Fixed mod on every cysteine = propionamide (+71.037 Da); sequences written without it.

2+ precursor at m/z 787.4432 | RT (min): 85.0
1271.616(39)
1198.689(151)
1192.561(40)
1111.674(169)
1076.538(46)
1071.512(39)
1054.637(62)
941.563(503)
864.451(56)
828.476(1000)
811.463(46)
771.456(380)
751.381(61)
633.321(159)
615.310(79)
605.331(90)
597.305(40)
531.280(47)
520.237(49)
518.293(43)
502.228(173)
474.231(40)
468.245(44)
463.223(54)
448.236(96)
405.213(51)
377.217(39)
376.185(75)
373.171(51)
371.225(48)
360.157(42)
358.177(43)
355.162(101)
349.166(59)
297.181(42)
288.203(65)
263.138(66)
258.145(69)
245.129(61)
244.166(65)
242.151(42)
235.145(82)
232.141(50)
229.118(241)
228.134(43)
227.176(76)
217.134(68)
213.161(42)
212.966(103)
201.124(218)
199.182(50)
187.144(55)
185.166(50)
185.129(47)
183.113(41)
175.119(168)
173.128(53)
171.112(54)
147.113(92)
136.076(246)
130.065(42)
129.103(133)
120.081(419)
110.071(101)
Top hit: DLFSGLIGPLIVCR, probability 99%
Modifications: only the fixed ones; Elemental formula: C72H120N18O19S; Error: +1.3 ppm; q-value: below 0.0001; Source protein: ferroxidase (CP, A0AAA9T0U0); Residues: 878-891; Species: Bos taurus; Order not fixed by the main ion series: D1-L2, P9-I11
Fragment annotation: 120.08 -> imm. F; 171.11 -> int. GL; 175.12 -> y1; 185.17 -> int. IV-CO; 199.18 -> int. LI-CO; 201.12 -> a2; 213.16 -> int. IV; 227.18 -> int. LI; 229.12 -> b2; 258.15 -> int. SGL; 349.17 -> y2; 358.18 -> b3-H2O; 376.19 -> b3; 405.21 -> int. LFSG; 448.24 -> y3; 463.22 -> b4; 502.23 -> b5-H2O; 520.24 -> b5; 605.33 -> a6; 615.31 -> b6-H2O; 633.32 -> b6; 771.46 -> y6; 811.46 -> y7-NH3; 828.48 -> y7; 941.56 -> y8; 1054.64 -> y9; 1111.67 -> y10; 1198.69 -> y11

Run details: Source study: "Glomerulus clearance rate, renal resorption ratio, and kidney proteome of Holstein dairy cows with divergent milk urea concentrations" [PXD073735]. Material from Bos taurus was analysed. The sample: strain: German Holstein; material: kidney cortex and medulla; medium: total mixed ration, 15% crude protein. Protease used: trypsin. Instrument: Q Exactive HF.